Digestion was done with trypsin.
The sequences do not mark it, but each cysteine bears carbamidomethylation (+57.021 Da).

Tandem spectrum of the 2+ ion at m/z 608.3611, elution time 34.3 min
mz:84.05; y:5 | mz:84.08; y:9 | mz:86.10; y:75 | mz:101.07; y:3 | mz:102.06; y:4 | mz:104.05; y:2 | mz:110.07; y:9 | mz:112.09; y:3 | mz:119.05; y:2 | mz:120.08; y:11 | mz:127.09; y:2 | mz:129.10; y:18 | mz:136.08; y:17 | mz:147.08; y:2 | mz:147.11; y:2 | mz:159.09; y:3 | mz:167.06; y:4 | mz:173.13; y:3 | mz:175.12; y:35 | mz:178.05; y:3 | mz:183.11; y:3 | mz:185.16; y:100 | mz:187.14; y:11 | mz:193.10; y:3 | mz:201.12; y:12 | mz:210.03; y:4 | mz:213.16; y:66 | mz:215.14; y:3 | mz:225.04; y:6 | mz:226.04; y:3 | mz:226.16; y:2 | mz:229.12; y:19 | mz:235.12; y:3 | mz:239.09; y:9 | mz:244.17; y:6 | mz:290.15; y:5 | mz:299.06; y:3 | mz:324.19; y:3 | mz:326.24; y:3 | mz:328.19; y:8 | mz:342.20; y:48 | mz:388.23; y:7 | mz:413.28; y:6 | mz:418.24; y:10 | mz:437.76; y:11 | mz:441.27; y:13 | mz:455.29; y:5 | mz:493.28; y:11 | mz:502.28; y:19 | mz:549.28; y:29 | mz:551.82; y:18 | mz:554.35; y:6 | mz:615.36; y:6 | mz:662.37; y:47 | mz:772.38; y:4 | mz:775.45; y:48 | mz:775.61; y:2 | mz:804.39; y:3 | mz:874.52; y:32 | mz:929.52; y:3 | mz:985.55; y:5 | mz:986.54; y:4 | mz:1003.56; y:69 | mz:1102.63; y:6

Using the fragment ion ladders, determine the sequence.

The precursor ion at m/z 608.3611 carries charge 2+, so its neutral mass is 1214.708 Da.

y ions, from the C-terminus, starting at water plus a proton (19.018):
y1 175.12: +156.10 = R
y2 290.15: +115.03 = D
y3 418.24: +128.09 = K
y4 549.28: +131.04 = M
y5 662.37: +113.09 = L/I
y6 775.45: +113.08 = L/I
y7 874.52: +99.07 = V
y8 1003.56: +129.04 = E
y9 1102.63: +99.07 = V
Taking the last y ion from MH+ leaves 113.08 = L/I

b series, N-terminal end first, starting from the mass of a proton (1.007):
b2 213.16: +212.15 = maybe L/I + V; order not shown
b3 342.20: +129.04 = E
b4 441.27: +99.07 = V
b5 554.35: +113.08 = L/I

Matched to IVEVLLMKDR, 1214.706 Da calc. These steps cannot tell L from I.

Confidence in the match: confident, 99%
Fragment annotation:
- 175.12: y1
- 290.15: y2
- 418.24: y3
- 549.28: y4
- 662.37: y5
- 775.45: y6
- 388.23: y6(2+)
- 874.52: y7
- 437.76: y7(2+)
- 1003.56: y8
- 502.28: y8(2+)
- 1102.63: y9
- 551.82: y9(2+)
- 213.16: b2
- 342.20: b3
- 441.27: b4
- 554.35: b5
- 985.55: y8-H2O
- 986.54: y8-NH3
- 493.28: y8-H2O(2+)
- 324.19: b3-H2O
- 185.16: a2
- 413.28: a4
- 201.12: internal VE-CO
- 229.12: internal VE
- 326.24: internal VLL
- 328.19: internal VEV
- 455.29: internal EVLL
- 84.05: immonium E-H2O
- 84.08: immonium K-NH3
- 86.10: immonium L/I
- 102.06: immonium E
- 104.05: immonium M
- 112.09: immonium R-NH3